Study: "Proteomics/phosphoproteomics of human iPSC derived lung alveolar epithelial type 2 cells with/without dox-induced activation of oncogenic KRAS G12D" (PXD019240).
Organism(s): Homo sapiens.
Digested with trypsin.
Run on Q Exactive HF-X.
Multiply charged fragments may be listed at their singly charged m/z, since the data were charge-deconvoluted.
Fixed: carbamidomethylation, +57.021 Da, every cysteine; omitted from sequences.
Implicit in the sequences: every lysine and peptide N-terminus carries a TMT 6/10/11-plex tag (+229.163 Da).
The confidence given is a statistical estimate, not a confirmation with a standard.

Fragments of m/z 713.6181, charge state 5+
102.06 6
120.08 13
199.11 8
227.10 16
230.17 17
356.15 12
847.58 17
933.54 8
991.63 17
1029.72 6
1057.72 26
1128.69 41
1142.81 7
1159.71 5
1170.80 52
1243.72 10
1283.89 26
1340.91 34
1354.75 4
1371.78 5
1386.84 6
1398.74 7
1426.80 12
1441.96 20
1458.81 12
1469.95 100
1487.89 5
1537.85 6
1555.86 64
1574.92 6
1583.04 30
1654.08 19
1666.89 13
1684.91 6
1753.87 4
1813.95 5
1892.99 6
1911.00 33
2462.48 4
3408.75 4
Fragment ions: 991.63 y5; 1128.69 y6 +H; 1243.72 y7 +D; 1371.78 y8 +Q; 1458.81 y9 +S; 1555.86 y10 +P; 1684.91 y11 +E; 1813.95 y12 +E; 1911.00 y13 +P; 847.58 b3 +FLK; 1057.72 b5 +PL; 1170.80 b6 +L; 1283.89 b7 +I; 1340.91 b8 +G; 1469.95 b9 +E; 1583.04 b10 +L; 1654.08 b11 +A; 1354.75 y8-NH3; 1666.89 y11-H2O; 1892.99 y13-H2O; 1029.72 a5; 1142.81 a6; 1441.96 a9; 199.11 PE-CO internal; 227.10 PE internal; 356.15 PEE internal; 102.06 E immonium; 120.08 F immonium; 230.17 cleaved tag
Candidate: FLKPLLIGELAPEEPSQDHGKNSK, very strong
Mods: only the fixed ones
Calculated mass: 3563.0534 Da
Backbone bonds with an ion: 16 of 23
From protein: Acyl-CoA 6-desaturase (FADS2, O95864)
Protein positions: 85-108
Neutral mass: 3563.054 Da